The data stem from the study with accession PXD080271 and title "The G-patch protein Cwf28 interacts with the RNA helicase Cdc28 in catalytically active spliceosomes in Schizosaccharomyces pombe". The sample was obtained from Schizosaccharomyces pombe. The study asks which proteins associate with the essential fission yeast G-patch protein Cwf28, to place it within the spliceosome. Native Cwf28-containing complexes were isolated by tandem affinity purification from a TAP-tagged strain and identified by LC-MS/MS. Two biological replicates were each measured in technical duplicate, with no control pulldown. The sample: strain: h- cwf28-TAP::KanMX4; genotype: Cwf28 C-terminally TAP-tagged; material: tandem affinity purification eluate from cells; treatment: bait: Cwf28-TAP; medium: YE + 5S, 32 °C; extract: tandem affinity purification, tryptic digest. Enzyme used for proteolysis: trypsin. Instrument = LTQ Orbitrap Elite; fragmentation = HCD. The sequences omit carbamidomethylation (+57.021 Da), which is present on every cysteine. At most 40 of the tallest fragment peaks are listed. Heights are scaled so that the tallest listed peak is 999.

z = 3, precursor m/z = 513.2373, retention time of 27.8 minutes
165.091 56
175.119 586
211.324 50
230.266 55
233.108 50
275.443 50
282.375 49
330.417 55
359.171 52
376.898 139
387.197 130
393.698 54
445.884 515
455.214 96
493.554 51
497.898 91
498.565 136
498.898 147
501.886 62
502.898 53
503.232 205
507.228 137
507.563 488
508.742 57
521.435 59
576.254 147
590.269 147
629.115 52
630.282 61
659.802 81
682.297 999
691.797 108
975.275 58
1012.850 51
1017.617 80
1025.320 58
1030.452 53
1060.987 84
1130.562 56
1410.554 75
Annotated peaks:
175.119: y1
387.197: y3
630.282: y5
393.698: y6(2+)
508.742: y8(2+)
590.269: y9(2+)
445.884: y10(3+)
359.171: b3
576.254: b9(2+)
682.297: b11(2+)
659.802: y10-17(2+)
507.228: p-18(3+)
507.563: p-17(3+)
Possible identities:
1. SDRYTERENPDR [99%]
Formula: C61H96N22O25; Precursor mass error: -1.1 ppm; Bond coverage: 7 of 11; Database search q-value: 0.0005; Source protein: Pre-mRNA-splicing factor cwf28 (cwf28, O43031); Protein positions: 362-373; Neutral mass: 1536.690 Da; Stretches of unproven order: S1-D2, T5-E6, E8-N9, P10-D11